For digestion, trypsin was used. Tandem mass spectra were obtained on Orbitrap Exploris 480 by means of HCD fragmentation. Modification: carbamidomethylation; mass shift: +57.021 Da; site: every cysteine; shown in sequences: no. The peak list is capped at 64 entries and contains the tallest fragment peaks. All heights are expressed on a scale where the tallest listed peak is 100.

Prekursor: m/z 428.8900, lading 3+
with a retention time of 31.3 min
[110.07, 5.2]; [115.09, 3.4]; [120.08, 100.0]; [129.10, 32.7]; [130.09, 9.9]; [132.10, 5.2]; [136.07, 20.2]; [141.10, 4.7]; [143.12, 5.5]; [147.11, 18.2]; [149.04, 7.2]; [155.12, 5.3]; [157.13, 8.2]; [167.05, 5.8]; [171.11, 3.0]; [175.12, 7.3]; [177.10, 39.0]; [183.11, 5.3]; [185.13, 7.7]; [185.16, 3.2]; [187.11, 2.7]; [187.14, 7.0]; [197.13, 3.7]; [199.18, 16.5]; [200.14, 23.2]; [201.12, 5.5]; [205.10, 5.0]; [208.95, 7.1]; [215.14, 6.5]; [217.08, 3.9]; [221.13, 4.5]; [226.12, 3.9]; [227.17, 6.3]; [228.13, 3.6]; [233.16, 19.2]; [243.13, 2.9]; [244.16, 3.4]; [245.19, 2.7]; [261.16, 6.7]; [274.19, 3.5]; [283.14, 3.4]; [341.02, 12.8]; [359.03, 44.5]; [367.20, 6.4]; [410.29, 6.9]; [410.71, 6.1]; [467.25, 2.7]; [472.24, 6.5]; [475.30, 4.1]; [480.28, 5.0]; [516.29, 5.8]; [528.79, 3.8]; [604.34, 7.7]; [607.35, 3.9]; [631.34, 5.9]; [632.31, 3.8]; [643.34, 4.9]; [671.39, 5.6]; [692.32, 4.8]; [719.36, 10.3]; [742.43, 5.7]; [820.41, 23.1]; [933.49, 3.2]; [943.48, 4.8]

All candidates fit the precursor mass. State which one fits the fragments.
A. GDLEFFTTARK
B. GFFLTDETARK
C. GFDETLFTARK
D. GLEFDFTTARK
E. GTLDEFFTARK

Chosen: B (GFFLTDETARK). b and y ions with a match: 2 for A, 9 for B, 3 for C, 3 for D and 2 for E.

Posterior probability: 0.99
Matched peaks: immonium F = 120.08 | a2 = 177.10 | y1-H2O = 129.10 | y7 = 820.41 | y1 = 147.11 | y6 = 719.36 | y1-NH3 = 130.09 | y5 = 604.34 | y7 2+ = 410.71 | b2 = 205.10 | y4 = 475.30 | y8 = 933.49 | y8 2+ = 467.25